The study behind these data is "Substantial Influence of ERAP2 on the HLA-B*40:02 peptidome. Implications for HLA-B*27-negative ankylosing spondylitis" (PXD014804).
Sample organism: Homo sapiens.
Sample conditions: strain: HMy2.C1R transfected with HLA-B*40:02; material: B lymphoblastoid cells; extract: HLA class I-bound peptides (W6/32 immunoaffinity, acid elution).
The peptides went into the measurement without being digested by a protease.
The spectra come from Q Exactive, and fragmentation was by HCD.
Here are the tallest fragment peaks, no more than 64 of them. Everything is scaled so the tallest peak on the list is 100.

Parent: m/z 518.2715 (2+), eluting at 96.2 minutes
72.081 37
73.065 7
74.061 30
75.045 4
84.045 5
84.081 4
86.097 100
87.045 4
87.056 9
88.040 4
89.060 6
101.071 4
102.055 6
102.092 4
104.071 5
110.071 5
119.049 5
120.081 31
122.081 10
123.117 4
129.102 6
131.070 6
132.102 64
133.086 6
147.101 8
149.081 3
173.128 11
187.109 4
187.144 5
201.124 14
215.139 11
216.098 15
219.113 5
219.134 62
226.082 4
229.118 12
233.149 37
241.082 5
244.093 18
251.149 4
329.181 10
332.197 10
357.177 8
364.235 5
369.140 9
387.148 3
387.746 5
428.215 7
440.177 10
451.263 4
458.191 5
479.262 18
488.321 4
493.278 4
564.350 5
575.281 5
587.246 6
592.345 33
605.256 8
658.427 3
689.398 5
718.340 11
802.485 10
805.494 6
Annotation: y1 +L 132.102, y2 +S 219.134, b3 +EEQ 387.148, b4 +A 458.191, b5 +F 605.256, b6 +L 718.340, y2-H2O 201.124, b2-H2O 241.082, b3-H2O 369.140, b4-H2O 440.177, b5-H2O 587.246, a1 102.055, int VS 187.109, int AF 219.113, int AFL 332.197, immonium V 72.081, immonium E-H2O 84.045, immonium L/I 86.097, immonium Q 101.071, immonium F 120.081
Candidate peptides:
1) EEQAFLVSL 99%
Modifications: none | Calculated monoisotopic mass: 1034.5284 Da | Error: +0.0 ppm | Explained intensity: 51% | Backbone bonds with an ion: 6 of 8 | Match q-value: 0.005 | Protein: AT-rich interactive domain-containing protein 5A (ARID5A, Q03989) | Organism: Homo sapiens